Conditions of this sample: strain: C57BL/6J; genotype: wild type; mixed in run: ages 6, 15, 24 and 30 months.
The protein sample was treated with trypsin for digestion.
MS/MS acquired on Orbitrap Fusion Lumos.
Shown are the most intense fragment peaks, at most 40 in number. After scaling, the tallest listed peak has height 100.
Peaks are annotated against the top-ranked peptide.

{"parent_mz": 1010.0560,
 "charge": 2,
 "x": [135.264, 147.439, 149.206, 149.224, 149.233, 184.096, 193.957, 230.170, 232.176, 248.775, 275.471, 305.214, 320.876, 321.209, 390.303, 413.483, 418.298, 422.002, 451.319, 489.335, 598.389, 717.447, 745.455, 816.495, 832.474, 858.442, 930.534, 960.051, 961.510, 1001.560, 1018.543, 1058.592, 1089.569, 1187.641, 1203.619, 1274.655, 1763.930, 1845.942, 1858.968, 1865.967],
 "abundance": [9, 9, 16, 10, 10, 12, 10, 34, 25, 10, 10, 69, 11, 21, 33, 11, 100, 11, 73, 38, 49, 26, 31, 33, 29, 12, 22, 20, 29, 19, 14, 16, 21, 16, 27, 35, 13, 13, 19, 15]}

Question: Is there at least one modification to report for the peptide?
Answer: Yes, the peptide carries a TMTpro tag on the N-terminus, succinylation on K3 and a TMTpro tag on K12.

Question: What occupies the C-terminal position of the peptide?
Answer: Lysine, written K.

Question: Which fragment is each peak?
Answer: 451.319 -> y1 +K(tmtpro), 598.389 -> y2 +F, 745.455 -> y3 +F, 816.495 -> y4 +A, 930.534 -> y5 +N, 1058.592 -> y7 +GA, 1187.641 -> y8 +E, 418.298 -> b1 +(tmtpro)-I, 489.335 -> b2 +A, 717.447 -> b3 +K(succ), 832.474 -> b4 +D, 961.510 -> b5 +E, 1018.543 -> b6 +G, 1089.569 -> b7 +A, 1203.619 -> b8 +N, 1274.655 -> b9 +A, 390.303 -> a1, 305.214 -> intact tag

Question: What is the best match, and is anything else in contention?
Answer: (tmtpro)-IAK(succ)DEGANAFFK(tmtpro) [0.90]

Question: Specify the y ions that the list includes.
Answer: y1, y2, y3, y4, y5, y7 and y8.